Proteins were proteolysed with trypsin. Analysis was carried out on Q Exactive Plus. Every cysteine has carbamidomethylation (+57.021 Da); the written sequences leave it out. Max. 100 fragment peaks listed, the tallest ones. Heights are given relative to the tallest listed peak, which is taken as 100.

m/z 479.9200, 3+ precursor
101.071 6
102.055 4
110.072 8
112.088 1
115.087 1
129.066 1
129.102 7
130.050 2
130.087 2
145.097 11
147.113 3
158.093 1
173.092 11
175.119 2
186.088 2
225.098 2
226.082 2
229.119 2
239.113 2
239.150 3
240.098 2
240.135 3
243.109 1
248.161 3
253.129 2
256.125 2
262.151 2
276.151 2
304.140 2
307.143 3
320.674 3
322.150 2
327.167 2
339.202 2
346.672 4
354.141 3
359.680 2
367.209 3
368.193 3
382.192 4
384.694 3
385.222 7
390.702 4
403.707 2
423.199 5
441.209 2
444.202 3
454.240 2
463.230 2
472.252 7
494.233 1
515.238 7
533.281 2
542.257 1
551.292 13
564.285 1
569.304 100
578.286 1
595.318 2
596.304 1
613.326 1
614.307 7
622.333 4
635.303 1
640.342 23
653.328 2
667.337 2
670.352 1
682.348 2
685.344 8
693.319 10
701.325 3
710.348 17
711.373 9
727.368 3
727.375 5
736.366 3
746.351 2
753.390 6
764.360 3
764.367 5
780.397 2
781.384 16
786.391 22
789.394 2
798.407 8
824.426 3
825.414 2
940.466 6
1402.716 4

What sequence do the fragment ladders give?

Neutral mass 1436.738 Da (precursor m/z 479.9200, 3+).

For the y series, read from the C-terminus and start from water plus a proton (19.018):
y1 147.113: +128.095 = K
y2 248.161: +101.048 = T
y3 385.222: +137.061 = H
y4 472.252: +87.030 = S
y5 569.304: +97.052 = P
y6 640.342: +71.038 = A
y7 711.373: +71.031 = A
y8 825.414: +114.041 = N
MH+ minus the last y ion: 612.33 = residues left unassigned

The b series is read from the N-terminus and starts from a proton (1.007):
b 613.326: +612.319 = residues left unassigned
b 727.375: +114.049 = N
b 798.407: +71.032 = A

That gives [gap 612.319]NAAPSHTK; these steps do not settle the rest.

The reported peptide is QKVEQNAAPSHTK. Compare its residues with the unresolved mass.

Gap 612.319 -> QKVEQ (612.323)
Calculated mass 1436.737 Da; observed 1436.738 Da.

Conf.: 99%
Fragment ions:
- y1 +K, 147.113
- y2 +T, 248.161
- y3 +H, 385.222
- y4 +S, 472.252
- y5 +P, 569.304
- y6 +A, 640.342
- y6 2+, 320.674
- y7 +A, 711.373
- y8 +N, 825.414
- b5, 613.326
- b6 +N, 727.375
- b7 +A, 798.407
- y1-H2O, 129.102
- y1-NH3, 130.087
- y3-H2O, 367.209
- y3-NH3, 368.193
- y4-H2O, 454.240
- y5-H2O, 551.292
- y5-H2O 2+, 276.151
- y6-H2O, 622.333
- b2-H2O, 239.150
- b2-NH3, 240.135
- b3-NH3, 339.202
- b5-H2O, 595.318
- b5-NH3, 596.304
- b6-NH3, 710.348
- b7-H2O, 780.397
- b7-NH3, 781.384
- b7-H2O 2+, 390.702
- a1, 101.071
- int. NA-CO, 158.093
- int. NA, 186.088
- int. SH, 225.098
- int. VE, 229.119
- int. HT, 239.113
- int. QN, 243.109
- int. PSH-H2O, 304.140
- int. PSH, 322.150
- int. AAPS, 327.167
- int. PSHT, 423.199
- immonium E, 102.055
- immonium H, 110.072